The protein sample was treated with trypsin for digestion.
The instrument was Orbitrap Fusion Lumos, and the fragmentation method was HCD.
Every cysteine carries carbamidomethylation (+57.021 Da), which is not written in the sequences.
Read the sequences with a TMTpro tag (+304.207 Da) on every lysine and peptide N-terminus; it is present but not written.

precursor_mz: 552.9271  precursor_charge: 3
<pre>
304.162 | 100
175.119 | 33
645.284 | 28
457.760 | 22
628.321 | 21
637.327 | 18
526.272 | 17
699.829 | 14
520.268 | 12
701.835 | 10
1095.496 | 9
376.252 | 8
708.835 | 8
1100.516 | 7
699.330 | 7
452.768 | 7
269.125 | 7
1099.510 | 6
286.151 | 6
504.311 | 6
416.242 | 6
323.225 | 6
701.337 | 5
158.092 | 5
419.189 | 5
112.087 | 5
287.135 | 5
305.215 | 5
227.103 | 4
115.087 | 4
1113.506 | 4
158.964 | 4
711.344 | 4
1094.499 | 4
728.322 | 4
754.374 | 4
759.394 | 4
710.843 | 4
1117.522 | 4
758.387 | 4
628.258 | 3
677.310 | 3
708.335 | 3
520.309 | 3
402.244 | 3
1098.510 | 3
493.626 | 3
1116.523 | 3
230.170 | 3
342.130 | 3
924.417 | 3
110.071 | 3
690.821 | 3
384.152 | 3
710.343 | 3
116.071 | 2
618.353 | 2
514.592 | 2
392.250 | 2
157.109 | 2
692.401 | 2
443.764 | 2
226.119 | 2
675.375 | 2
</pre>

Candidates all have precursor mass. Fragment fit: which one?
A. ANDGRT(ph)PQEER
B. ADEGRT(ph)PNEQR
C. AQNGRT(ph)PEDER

AQNGRT(ph)PEDER, candidate C. b and y ions matched in the spectrum: 4 for A, 2 for B and 10 for C.

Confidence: 99%
Fragment ions:
304.162: y2
175.119: y1
645.284: y5
457.760: b6-H3PO4++
628.321: b9-H3PO4++
520.268: precursor-H3PO4+++
376.252: b1
286.151: y2-H2O
504.311: b2
416.242: b5++
158.092: y1-NH3
419.189: y3
112.087: R-NH3 immonium
287.135: y2-NH3
305.215: whole tag
227.103: internal-PE
728.322: y6-H3PO4
628.258: y5-NH3
677.310: b9++
342.130: internal-PED
618.353: b3
157.109: y1-H2O
675.375: b4